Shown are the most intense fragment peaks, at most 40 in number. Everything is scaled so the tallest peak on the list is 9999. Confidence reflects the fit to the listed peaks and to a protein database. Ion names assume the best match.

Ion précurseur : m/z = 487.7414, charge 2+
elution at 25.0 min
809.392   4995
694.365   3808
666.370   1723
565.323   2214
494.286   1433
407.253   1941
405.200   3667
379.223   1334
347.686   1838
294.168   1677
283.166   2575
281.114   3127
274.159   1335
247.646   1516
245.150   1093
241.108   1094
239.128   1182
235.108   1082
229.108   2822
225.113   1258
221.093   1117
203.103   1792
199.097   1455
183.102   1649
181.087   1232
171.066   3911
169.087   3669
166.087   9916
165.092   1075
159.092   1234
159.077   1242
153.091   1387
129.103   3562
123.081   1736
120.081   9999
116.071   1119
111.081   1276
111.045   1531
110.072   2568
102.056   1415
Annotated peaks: 102.056 = Imm-E | 110.072 = Imm-H | 120.081 = Imm-F | 159.077 = internal SA | 166.087 = y1 | 247.646 = b4²⁺ | 274.159 = b5-H2O²⁺ | 281.114 = y2 | 283.166 = b5²⁺ | 294.168 = b2 | 347.686 = b6²⁺ | 405.200 = b7²⁺ | 407.253 = b3 | 494.286 = b4 | 565.323 = b5 | 666.370 = a6 | 694.365 = b6 | 809.392 = b7
Sequence: RHLSAEDF
Conf.: 0.99
Mods: none; Molecular formula: C42H63N13O14; Precursor error: +6.7 ppm; From protein: Dematin (Dmtn, Q9WV69); Position in protein: 369-376; Neutral mass: 973.468 Da; Order taken from the database: R1-H2

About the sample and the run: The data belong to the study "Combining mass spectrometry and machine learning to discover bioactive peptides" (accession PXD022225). Sample organism: Mus musculus. The sample: material: brain; strain: C57BL/KS; genotype: Lepr db/+; health: lean control; time: age 15 weeks. Digestion enzyme: none used. For these spectra the fragmentation method was HCD.